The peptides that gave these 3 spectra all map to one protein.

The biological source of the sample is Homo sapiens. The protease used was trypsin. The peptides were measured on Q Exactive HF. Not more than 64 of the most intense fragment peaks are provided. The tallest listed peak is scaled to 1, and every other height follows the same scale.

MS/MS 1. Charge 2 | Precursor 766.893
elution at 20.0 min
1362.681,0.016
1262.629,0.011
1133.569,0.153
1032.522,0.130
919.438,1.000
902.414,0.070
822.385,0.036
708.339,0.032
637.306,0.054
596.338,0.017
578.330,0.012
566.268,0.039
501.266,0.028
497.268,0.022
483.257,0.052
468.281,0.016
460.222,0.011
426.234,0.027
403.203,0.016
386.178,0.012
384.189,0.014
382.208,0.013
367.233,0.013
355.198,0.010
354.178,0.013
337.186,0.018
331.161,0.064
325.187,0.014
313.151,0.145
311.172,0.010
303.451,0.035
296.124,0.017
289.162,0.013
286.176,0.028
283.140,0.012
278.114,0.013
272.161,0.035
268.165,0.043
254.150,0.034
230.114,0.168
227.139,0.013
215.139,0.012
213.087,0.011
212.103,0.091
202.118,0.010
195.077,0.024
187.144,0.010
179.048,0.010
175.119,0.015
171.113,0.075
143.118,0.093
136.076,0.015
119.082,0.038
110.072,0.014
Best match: AVTQTLPNAAYNNR
Estimated confidence: 0.99
Explained peaks: y1 175.12, y2 289.16, y3 403.20, y4 566.27, y5 637.31, y6 708.34, y7 822.39, y8 919.44, y8^2 460.22, y9 1032.52, y10 1133.57, y12 1362.68, b2 171.11, b3 272.16, b5 501.27, y3-17 386.18, y8-17 902.41, b3-18 254.15, b4-18 382.21, b5-18 483.26, b6-18 596.34, a2 143.12, internal TL-28 187.14, internal TQ-28 202.12, internal PN 212.10, internal TL 215.14, internal TQ 230.11, internal YN 278.11, internal PNA 283.14, internal TQT-18 313.15, internal LPN 325.19, internal TQT 331.16, internal PNAA 354.18, internal TLPN 426.23, Y immonium 136.08

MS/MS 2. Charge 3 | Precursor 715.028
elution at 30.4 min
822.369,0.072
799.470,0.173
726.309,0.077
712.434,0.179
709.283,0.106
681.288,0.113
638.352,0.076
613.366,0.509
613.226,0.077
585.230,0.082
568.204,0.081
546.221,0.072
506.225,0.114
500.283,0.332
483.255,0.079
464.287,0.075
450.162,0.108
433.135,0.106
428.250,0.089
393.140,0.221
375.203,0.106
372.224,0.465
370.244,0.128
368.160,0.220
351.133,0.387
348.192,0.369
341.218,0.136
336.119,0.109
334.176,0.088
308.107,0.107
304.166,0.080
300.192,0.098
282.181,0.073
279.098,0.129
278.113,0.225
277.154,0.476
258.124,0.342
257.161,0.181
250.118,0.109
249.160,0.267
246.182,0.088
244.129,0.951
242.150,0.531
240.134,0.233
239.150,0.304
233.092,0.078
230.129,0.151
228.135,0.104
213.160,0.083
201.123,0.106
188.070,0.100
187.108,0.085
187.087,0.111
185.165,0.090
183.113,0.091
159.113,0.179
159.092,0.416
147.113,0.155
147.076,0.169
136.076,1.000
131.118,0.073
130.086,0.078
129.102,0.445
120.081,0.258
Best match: YNDGYLLNYDLSVLQKPQ
Estimated confidence: 0.99
Explained peaks: y1 147.08, y2 244.13, y3 372.22, y4 500.28, y5 613.37, y6 712.43, y7 799.47, b2 278.11, b3 393.14, b4 450.16, b5 613.23, b6 726.31, y4-17 483.26, b4-17 433.14, b6-17 709.28, b7-17 822.37, a2 250.12, a5 585.23, internal LSV-18 282.18, internal LSV 300.19, internal GYL 334.18, internal DGY 336.12, internal LLN 341.22, internal LQK 370.24, internal SVLQ 428.25, internal LNYD 506.23, Y immonium 136.08

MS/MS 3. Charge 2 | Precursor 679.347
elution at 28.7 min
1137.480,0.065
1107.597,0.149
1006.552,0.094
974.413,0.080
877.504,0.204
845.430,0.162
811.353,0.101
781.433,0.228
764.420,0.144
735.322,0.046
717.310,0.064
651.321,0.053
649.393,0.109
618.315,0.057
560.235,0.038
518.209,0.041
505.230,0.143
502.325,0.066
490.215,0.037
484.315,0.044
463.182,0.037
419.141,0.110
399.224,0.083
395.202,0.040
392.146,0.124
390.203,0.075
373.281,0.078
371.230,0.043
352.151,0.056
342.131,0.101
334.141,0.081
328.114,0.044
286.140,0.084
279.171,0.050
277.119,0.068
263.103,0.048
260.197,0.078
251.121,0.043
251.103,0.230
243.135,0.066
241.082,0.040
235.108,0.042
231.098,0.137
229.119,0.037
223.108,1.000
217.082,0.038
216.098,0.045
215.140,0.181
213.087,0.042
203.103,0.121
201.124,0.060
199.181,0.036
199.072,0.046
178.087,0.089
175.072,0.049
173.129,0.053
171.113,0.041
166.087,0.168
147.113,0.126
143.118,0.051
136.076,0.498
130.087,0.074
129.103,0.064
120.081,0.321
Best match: SYTELDFELIK
Estimated confidence: 0.99
Explained peaks: y1 147.11, y2 260.20, y3 373.28, y4 502.33, y5 649.39, y6 764.42, y7 877.50, y8 1006.55, y9 1107.60, b2 251.10, b3 352.15, y1-18 129.10, y1-17 130.09, y4-18 484.32, b3-18 334.14, b4-18 463.18, a2 223.11, internal LD-28 201.12, internal TE-28 203.10, internal TE-18 213.09, internal EL-28 215.14, internal LD 229.12, internal TE 231.10, internal DF-28 235.11, internal EL 243.14, internal DF 263.10, internal FE 277.12, internal FEL 390.20, internal DFE 392.15, internal ELDF 505.23, F immonium 120.08, Y immonium 136.08

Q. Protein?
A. Olfactomedin-4 (OLFM4, Q6UX06).

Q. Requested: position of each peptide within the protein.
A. SYTELDFELIK (150-160), AVTQTLPNAAYNNR (359-372), YNDGYLLNYDLSVLQKPQ (493-510).

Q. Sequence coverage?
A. Coverage: 43 of 510 residues, 8%.